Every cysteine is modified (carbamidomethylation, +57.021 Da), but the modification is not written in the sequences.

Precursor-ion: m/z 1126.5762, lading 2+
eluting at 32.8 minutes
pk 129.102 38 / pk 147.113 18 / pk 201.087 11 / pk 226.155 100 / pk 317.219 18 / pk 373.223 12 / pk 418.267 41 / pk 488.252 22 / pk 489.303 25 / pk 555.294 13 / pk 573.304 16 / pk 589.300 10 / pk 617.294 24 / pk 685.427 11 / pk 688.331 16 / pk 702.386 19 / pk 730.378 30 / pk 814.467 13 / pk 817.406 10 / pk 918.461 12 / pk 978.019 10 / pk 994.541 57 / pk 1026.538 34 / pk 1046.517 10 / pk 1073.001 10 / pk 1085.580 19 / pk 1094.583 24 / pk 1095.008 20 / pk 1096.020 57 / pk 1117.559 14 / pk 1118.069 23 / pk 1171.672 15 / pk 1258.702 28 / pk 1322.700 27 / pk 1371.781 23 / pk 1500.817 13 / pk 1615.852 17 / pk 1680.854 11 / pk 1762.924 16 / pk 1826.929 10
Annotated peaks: y1 +K = 147.113 | y3 +GI = 317.219 | y4 +T = 418.267 | y5 +A = 489.303 | y12 = 1322.700 | y16 = 1826.929 | y17^2 +K = 978.019 | y18^2 +P = 1026.538 | b2 +EA = 201.087 | b5 +PKF = 573.304 | b6 +D = 688.331 | y1-H2O = 129.102 | y7-CH4SO = 685.427 | y8-CH4SO = 814.467 | y11-CH4SO = 1171.672 | y12-CH4SO = 1258.702 | y13-CH4SO = 1371.781 | y15-CH4SO = 1615.852 | y16-CH4SO = 1762.924 | y18-CH4SO^2 = 994.541 | b5-H2O = 555.294 | precursor-CH4SO^2 = 1094.583 | precursor-NH3^2 = 1118.069 | internal PKF = 373.223 | internal PKFD = 488.252 | internal PKFDE = 617.294 | internal PKFDEL = 730.378
Top hit: EAPKFDELSTQKEM[+15.9949]LATGIK 0.99
Mass error: -1.2 ppm
Residues whose order the peaks leave open: E1-A2, E7-L8, S9-L15, G18-I19

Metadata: Organism of origin: Prevotella intermedia ATCC 25611 = DSM 20706. Sample conditions: strain: ATCC 25611; medium: brain-heart infusion and tryptic soy broth with hemin, vitamin K and cysteine; time: 24 h growth. Digested with trypsin. The instrument was Orbitrap Fusion Lumos.